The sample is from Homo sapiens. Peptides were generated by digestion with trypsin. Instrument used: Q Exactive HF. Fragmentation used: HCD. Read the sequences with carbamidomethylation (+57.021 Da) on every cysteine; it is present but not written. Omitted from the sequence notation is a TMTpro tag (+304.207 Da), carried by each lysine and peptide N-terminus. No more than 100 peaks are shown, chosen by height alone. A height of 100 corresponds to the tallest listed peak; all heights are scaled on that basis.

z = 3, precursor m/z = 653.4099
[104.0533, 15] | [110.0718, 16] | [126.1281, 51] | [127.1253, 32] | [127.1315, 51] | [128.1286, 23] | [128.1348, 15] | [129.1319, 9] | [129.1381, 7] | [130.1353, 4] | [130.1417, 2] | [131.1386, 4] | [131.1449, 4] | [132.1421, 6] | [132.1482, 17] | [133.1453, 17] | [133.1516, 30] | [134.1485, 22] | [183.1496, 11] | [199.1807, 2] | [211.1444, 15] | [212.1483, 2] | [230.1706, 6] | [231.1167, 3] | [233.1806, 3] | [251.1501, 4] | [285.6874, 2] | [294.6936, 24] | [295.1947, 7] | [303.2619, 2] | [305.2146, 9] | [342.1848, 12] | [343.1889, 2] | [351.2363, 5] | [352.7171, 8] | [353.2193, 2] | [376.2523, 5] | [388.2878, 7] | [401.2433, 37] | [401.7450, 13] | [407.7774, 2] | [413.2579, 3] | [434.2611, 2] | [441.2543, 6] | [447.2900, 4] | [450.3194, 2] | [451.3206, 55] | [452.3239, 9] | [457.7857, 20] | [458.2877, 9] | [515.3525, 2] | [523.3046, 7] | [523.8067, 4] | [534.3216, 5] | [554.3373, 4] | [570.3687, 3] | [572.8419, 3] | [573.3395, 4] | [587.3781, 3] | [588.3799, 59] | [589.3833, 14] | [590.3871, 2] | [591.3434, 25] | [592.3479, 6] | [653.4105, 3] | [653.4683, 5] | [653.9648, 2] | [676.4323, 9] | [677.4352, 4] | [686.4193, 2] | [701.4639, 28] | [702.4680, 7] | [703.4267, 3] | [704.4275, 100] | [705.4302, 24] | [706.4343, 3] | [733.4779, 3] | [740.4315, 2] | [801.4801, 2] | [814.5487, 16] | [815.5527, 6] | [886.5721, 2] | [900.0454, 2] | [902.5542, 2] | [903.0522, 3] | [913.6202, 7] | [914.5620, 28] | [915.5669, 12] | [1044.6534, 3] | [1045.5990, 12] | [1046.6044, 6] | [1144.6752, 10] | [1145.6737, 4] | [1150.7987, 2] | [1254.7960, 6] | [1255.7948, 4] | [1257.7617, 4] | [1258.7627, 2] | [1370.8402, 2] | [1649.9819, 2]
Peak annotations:
| m/z | ion |
|---|---|
| 451.3206 | y(1) +K |
| 588.3799 | y(2) +H |
| 294.6936 | y(2)^2+ |
| 701.4639 | y(3) +I |
| 351.2363 | y(3)^2+ |
| 814.5487 | y(4) +I |
| 407.7774 | y(4)^2+ |
| 913.6202 | y(5) +V |
| 1044.6534 | y(6) +M |
| 1254.7960 | y(8) +PL |
| 376.2523 | b(1) +A |
| 447.2900 | b(2) +A |
| 534.3216 | b(3) +S |
| 591.3434 | b(4) +G |
| 704.4275 | b(5) +L |
| 801.4801 | b(6) +P |
| 914.5620 | b(7) +L |
| 1045.5990 | b(8) +M |
| 1144.6752 | b(9) +V |
| 1257.7617 | b(10) +I |
| 1370.8402 | b(11) +I |
| 570.3687 | y(2)-18 |
| 686.4193 | b(5)-18 |
| 676.4323 | a(5) |
| 886.5721 | a(7) |
| 653.4105 | prec^3+ |
| 183.1496 | internal-LP-28 |
| 211.1444 | internal-LP |
| 231.1167 | internal-MV |
| 251.1501 | internal-IH |
| 342.1848 | internal-PLM |
| 441.2543 | internal-PLMV |
| 554.3373 | internal-PLMVI |
| 104.0533 | imm M |
| 110.0718 | imm H |
| 305.2146 | whole tag |
| 126.1281 | tag reporter |
| 127.1253 | tag reporter |
| 127.1315 | tag reporter |
| 128.1286 | tag reporter |
| 128.1348 | tag reporter |
| 129.1319 | tag reporter |
| 129.1381 | tag reporter |
| 130.1353 | tag reporter |
| 130.1417 | tag reporter |
| 131.1386 | tag reporter |
| 131.1449 | tag reporter |
| 132.1421 | tag reporter |
| 132.1482 | tag reporter |
| 133.1453 | tag reporter |
| 133.1516 | tag reporter |
| 134.1485 | tag reporter |
| 212.1483 | internal-LP 13C |
| 295.1947 | y(2)^2+ 13C |
| 343.1889 | internal-PLM 13C |
| 452.3239 | y(1) 13C |
| 589.3833 | y(2) 13C |
| 590.3871 | y(2) 13C2 |
| 592.3479 | b(4) 13C |
| 677.4352 | a(5) 13C |
| 702.4680 | y(3) 13C |
| 705.4302 | b(5) 13C |
| 706.4343 | b(5) 13C2 |
| 815.5527 | y(4) 13C |
| 915.5669 | b(7) 13C |
| 1046.6044 | b(8) 13C |
| 1145.6737 | b(9) 13C |
| 1255.7948 | y(8) 13C |
| 1258.7627 | b(10) 13C |
Interpretation: AASGLPLMVIIHK (high, 99%)
Modifications: only the fixed ones
Formula: C78[13C]14H158N18[15N]4O21S
Theoretical neutral mass: 1957.2044 Da
Mass error: +1.8 ppm
Explained intensity: 85%
Protein match: Thioredoxin domain-containing protein 12 (TXNDC12, O95881)
Location: 51-63
Species: Homo sapiens
Neutral mass: 1957.208 Da
Peptide ends: one end was not made by the enzyme